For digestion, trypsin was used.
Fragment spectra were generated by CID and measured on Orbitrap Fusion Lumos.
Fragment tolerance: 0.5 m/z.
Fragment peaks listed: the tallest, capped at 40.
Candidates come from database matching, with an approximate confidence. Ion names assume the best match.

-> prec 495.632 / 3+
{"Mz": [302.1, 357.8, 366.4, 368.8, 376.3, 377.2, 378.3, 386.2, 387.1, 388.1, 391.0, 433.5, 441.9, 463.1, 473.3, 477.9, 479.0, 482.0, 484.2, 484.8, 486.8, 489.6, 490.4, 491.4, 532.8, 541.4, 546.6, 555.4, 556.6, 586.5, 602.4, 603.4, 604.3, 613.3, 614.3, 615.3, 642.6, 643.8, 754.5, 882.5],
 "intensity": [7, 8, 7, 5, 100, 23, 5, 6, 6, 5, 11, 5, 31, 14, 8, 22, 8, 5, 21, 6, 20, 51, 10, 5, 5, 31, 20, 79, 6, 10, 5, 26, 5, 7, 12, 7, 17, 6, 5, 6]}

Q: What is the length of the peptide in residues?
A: Length: 11 residues.

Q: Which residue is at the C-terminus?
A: K = lysine.

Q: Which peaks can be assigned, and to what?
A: y1 +K[+229.1629] (376.3) | y3 +NI (603.4) | y4++ +Q (366.4) | b4 (463.1) | b7 +GSF (754.5) | b8 +Q (882.5) | b8++ (441.9) | b10++ +NI (555.4) | y3-NH3 (586.5) | y1 13C (377.2) | y3 13C (604.3)

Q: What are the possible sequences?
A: VHILGSFQNIK[+229.1629] (very strong)

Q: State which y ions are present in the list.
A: y1, y3 and y4.

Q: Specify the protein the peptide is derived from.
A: RNA-binding protein PNO1 (PNO1, Q9NRX1), residues 209 to 219.

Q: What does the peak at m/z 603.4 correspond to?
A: What appears at m/z 603.4 is y3, namely the last 3 residues (NIK), charge 1+.

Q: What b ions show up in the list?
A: b4, b7, b8 and b10.